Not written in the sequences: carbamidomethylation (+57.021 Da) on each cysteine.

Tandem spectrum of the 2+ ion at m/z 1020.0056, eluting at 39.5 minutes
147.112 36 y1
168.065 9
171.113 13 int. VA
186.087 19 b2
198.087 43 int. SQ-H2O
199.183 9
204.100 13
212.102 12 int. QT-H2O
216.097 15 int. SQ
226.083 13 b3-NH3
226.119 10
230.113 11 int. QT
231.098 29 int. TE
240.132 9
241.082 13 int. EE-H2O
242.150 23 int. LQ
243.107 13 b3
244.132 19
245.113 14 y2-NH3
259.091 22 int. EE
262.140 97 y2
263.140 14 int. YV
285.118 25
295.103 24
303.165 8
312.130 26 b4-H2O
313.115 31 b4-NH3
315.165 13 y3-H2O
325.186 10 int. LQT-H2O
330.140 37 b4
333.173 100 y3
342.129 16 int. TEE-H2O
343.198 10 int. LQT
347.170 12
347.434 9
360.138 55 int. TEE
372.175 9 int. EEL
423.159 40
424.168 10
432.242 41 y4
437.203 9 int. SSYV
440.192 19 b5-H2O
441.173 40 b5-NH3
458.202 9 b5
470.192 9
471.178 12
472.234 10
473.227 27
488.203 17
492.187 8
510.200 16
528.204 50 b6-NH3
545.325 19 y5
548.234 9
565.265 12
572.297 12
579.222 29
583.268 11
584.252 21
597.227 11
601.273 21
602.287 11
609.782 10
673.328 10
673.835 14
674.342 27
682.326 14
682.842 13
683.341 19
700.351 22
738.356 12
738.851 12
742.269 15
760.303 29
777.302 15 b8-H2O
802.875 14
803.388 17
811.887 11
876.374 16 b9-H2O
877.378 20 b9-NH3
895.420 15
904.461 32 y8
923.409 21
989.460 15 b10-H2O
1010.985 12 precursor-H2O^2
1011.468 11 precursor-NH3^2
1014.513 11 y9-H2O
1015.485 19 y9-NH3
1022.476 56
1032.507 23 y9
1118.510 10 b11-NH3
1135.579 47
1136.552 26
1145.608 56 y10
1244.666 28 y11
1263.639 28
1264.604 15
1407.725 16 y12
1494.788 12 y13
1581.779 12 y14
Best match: QGGSQSSYVLQTEELVAN(+0.98)K (firm)
Precursor error: +5.5 ppm | Cleavages seen: 15 of 18 | Source protein: Semenogelin-1 (SEMG1, P04279) | Protein positions: 187-205 | Neutral mass: 2037.997 Da | Order not shown by the fragments: Q1-G2, T12-E14

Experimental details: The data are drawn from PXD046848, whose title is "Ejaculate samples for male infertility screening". In terms of species, the sample is from Homo sapiens. The study compares the proteome of whole ejaculate with the proteomes of seminal plasma and spermatozoa separated from the same ejaculate. The aim is to judge whether ejaculate can serve as a simple specimen for protein markers of male fertility. Semen came from three healthy normozoospermic fertile donors; each fraction was measured by label-free shotgun proteomics with technical replicate injections. Sample conditions: material: seminal plasma; clinical group: healthy normozoospermic fertile. Protease: trypsin. Note that the instrument was Q Exactive HF.